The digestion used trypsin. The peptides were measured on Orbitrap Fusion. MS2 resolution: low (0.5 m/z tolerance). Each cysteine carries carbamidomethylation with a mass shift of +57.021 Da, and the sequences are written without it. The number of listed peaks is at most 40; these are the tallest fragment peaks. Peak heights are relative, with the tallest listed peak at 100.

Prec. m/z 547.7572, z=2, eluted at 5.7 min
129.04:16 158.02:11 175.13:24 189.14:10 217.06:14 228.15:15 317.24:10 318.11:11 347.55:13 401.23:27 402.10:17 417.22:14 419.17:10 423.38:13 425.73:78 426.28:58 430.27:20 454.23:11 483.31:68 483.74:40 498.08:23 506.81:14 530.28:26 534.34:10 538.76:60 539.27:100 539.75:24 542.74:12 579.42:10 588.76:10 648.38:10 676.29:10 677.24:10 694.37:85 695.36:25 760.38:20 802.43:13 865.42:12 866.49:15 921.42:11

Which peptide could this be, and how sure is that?
EDRPVYCR
Certainty: 0.99

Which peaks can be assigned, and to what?
175.13 y1, 217.06 a2, 317.24 y2-H2O, 318.11 y2-NH3, 401.23 b3, 425.73 y6++, 483.31 y7++, 538.76 parent-H2O++, 676.29 y5-H2O, 694.37 y5, 695.36 y5 isotope, 760.38 b6

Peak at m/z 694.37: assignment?
The peak at m/z 694.37 comes from y5, that is, the last 5 residues (PVYCR), charge 1+.

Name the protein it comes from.
CxxC-x17-CxxC domain-containing protein (Nmar_0298, A9A410), residues 29 to 36.